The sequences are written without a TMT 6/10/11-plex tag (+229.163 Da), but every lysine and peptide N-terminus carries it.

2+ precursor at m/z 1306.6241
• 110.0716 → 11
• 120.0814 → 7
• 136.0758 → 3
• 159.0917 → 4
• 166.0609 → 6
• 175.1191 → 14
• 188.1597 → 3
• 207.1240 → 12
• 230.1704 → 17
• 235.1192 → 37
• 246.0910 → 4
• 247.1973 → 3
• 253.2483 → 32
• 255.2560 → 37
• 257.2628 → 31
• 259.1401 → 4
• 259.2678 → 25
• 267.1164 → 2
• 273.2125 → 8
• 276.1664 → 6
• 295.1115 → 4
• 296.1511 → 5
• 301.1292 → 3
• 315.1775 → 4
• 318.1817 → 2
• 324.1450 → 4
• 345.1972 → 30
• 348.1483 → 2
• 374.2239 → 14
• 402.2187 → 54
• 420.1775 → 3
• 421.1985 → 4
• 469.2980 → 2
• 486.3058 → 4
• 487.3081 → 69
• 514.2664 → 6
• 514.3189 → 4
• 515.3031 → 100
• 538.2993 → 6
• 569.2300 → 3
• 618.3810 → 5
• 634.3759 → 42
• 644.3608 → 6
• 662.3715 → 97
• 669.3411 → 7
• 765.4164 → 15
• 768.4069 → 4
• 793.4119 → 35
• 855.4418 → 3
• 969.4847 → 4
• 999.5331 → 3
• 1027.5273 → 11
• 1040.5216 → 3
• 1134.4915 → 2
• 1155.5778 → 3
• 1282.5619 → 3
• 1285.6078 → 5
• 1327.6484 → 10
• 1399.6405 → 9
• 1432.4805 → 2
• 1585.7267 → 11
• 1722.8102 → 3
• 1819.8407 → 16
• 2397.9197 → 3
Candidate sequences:
#1 DGIFMPHWNMNANSVMYVTR (99%)
Mods: only the fixed ones
Molecular formula: C113[13C]4H175N30[15N]O31S3
Precursor mass error: -0.0 ppm
Matched intensity: 78%
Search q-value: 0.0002
Protein: Cupin type-1 domain-containing protein (KIW84_032049, A0A9D4XTC5)
Taxon: Pisum sativum
Precursor neutral mass: 2611.234 Da
Explained peaks: 175.12 (y1); 276.17 (y2); 538.30 (y4); 669.34 (y5); 768.41 (y6); 855.44 (y7); 969.48 (y8); 1040.52 (y9); 1285.61 (y11); 1399.64 (y12); 1585.73 (y13); 1819.84 (y15); 345.20 (b1); 402.22 (b2); 515.30 (b3); 662.37 (b4); 793.41 (b5); 1027.53 (b7); 1327.65 (b9); 259.14 (y2-17); 644.36 (b4-18); 374.22 (a2); 487.31 (a3); 634.38 (a4); 765.42 (a5); 999.53 (a7); 207.12 (internal-PH-28); 235.12 (internal-PH); 246.09 (internal-NM); 267.12 (internal-MY-28); 295.11 (internal-MY); 296.15 (internal-HW-28); 301.13 (internal-WN); 318.18 (internal-GIF); 324.15 (internal-HW); 421.20 (internal-PHW); 569.23 (internal-HWNM); 110.07 (imm. H); 120.08 (imm. F); 136.08 (imm. Y); 159.09 (imm. W); 230.17 (tag ion)

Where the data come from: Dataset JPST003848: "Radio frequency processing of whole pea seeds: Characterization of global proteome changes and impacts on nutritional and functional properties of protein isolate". Organism of origin: Lathyrus oleraceus subsp. oleraceus. The sample: material: seed protein isolate. Peptides were generated by digestion with trypsin. Spectra from Q Exactive.